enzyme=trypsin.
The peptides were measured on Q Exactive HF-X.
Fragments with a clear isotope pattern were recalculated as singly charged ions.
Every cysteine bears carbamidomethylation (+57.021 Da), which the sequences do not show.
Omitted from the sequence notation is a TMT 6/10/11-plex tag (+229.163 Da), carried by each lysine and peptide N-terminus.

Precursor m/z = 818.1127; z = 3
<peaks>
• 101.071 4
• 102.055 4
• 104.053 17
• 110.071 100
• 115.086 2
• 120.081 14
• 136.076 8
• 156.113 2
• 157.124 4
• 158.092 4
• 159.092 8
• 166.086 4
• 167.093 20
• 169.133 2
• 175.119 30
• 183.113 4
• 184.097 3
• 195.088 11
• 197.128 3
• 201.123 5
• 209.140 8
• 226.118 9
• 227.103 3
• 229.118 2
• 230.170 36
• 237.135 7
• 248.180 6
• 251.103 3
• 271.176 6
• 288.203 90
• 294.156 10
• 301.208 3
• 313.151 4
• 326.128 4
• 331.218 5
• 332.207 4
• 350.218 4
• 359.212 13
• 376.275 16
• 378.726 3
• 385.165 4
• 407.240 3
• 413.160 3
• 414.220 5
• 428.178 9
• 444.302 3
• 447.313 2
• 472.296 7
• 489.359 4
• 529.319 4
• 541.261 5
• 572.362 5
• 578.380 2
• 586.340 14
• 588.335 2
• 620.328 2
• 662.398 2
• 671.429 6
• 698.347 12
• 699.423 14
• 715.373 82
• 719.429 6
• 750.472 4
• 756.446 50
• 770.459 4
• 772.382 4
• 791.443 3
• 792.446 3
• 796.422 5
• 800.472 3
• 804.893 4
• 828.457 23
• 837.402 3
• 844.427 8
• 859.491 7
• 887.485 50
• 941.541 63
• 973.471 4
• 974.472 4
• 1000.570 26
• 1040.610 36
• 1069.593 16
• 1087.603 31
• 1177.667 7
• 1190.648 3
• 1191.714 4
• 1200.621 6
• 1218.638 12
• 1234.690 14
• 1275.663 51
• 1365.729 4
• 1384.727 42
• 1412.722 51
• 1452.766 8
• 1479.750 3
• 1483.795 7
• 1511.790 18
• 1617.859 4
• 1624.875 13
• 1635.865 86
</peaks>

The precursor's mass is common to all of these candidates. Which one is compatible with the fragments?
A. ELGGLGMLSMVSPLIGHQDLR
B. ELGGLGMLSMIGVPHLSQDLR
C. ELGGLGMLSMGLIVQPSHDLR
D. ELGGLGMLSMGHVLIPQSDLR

D = ELGGLGMLSMGHVLIPQSDLR. Matched b and y ions by option: 15 for A, 15 for B, 17 for C and 24 for D.

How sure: very high, 99%
Explained peaks:
101.071 → imm Q
102.055 → imm E
104.053 → imm M
110.071 → imm H
158.092 → y1-NH3
167.093 → int(GH-CO)
175.119 → y1
183.113 → int(LS-H2O)
195.088 → int(GH)
201.123 → int(LS)
209.140 → int(HV-CO)
226.118 → int(PQ)
229.118 → int(DL)
230.170 → intact tag
237.135 → int(HV)
271.176 → y2-NH3
288.203 → y2
294.156 → int(GHV)
313.151 → int(PQS)
326.128 → int(MGH)
331.218 → a1
350.218 → int(HVL)
359.212 → b1
407.240 → int(GHVL)
413.160 → int(SMGH)
428.178 → int(PQSD)
444.302 → a2
472.296 → b2
529.319 → b3
541.261 → int(PQSDL)
586.340 → b4
671.429 → a5
698.347 → y6-NH3
699.423 → b5
715.373 → y6
756.446 → b6
828.457 → y7
859.491 → a7
887.485 → b7
941.541 → y8
1000.570 → b8
1040.610 → y9
1069.593 → b9-H2O
1087.603 → b9
1177.667 → y10
1190.648 → a10
1200.621 → b10-H2O
1218.638 → b10
1234.690 → y11
1275.663 → b11
1365.729 → y12
1384.727 → a12
1412.722 → b12
1452.766 → y13
1483.795 → a13
1511.790 → b13
1624.875 → b14